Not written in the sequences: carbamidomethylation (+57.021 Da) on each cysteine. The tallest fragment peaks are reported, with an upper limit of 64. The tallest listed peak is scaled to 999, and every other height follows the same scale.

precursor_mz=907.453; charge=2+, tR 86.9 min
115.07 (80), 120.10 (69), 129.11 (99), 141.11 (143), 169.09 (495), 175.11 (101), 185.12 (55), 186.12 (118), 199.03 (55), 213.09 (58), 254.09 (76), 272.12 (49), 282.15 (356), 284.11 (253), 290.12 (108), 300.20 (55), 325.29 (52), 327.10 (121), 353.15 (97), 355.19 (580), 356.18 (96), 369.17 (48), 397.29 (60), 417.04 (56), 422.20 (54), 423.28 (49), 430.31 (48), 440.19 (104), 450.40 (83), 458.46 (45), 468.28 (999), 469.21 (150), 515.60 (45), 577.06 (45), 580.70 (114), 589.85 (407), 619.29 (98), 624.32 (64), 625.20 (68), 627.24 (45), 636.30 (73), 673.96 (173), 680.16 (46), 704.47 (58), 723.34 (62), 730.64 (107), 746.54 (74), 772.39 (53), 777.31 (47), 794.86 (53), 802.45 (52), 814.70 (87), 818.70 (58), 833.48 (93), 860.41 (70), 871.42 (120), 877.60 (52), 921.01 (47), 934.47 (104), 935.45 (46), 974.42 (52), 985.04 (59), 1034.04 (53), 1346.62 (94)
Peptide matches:
1. ADPALPAPFTVDTLDDR [0.99]
Modified residues: none | Molecular formula: C80H124N20O28 | Matched intensity: 60% | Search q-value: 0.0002 | Order not fixed by the main ion series: A1-D2, P8-F9, V11-D12, T13-D15
Annotated peaks:
115.07 80 n/a
120.10 69 F immonium
129.11 99 n/a
141.11 143 n/a
169.09 495 b(2)-H2O
175.11 101 y(1)
185.12 55 n/a
186.12 118 n/a
199.03 55 n/a
213.09 58 n/a
254.09 76 n/a
272.12 49 y(2)-H2O
282.15 356 n/a
284.11 253 b(3)
290.12 108 y(2)
300.20 55 n/a
325.29 52 n/a
327.10 121 a(4)
353.15 97 n/a
355.19 580 b(4)
356.18 96 b(4) isotope
369.17 48 n/a
397.29 60 n/a
417.04 56 n/a
422.20 54 n/a
423.28 49 n/a
430.31 48 n/a
440.19 104 a(5)
450.40 83 n/a
458.46 45 n/a
468.28 999 b(5)
469.21 150 b(5) isotope
515.60 45 n/a
577.06 45 n/a
580.70 114 n/a
589.85 407 y(10)++
619.29 98 y(5)
624.32 64 n/a
625.20 68 y(11)++
627.24 45 n/a
636.30 73 b(7)
673.96 173 y(12)++
680.16 46 n/a
704.47 58 n/a
723.34 62 n/a
730.64 107 y(13)++
746.54 74 n/a
772.39 53 n/a
777.31 47 n/a
794.86 53 n/a
802.45 52 n/a
814.70 87 y(15)++
818.70 58 n/a
833.48 93 y(7)
860.41 70 n/a
871.42 120 n/a
877.60 52 n/a
921.01 47 n/a
934.47 104 y(8)
935.45 46 y(8) isotope
974.42 52 n/a
985.04 59 n/a
1034.04 53 n/a
1346.62 94 y(12)

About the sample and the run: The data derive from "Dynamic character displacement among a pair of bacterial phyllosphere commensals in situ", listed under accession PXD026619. Species in the dataset: Rhizobium sp. Leaf68 and Sphingomonas sp. Leaf257. The proteins had been digested by trypsin. Spectra were acquired by HCD fragmentation; the instrument was Orbitrap Fusion. The fragment scans are low resolution (about ±0.5 m/z).